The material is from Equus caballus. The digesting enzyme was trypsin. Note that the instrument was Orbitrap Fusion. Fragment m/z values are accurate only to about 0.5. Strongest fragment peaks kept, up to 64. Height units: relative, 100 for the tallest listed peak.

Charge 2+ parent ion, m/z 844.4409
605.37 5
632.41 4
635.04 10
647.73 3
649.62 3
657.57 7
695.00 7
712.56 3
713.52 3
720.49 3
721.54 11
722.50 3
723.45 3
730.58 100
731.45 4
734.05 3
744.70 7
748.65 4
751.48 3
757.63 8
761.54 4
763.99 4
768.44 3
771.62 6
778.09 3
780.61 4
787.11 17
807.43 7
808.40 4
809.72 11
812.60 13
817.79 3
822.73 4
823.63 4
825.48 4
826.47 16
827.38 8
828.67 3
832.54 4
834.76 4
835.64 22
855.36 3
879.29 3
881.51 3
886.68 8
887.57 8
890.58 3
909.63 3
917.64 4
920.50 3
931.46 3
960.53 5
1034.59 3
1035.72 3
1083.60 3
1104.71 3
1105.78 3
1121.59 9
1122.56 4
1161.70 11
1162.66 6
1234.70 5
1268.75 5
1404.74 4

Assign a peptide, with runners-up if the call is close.
#1 DLPGALSNLSDLHAHK | 0.99

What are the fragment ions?
mz,ion
605.37,y5
720.49,y6
807.43,y7
920.50,y8
1034.59,y9
1121.59,y10
1234.70,y11
730.58,y14^2+
787.11,y15^2+
768.44,b8
881.51,b9
1083.60,b11
1404.74,b14
721.54,y14-18^2+
751.48,b8-17
835.64,prec-18^2+
808.40,y7 iso1
1122.56,y10 iso1

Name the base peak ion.
m/z 730.58 = y14^2+; the last 14 residues (PGALSNLSDLHAHK), charge 2+.

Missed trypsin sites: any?
None present.

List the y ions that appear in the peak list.
y5, y6, y7, y8, y9, y10, y11, y14 and y15.

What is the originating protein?
Hemoglobin subunit alpha (HBA, P01958), residues 76 to 91 (shared; other genes: 3).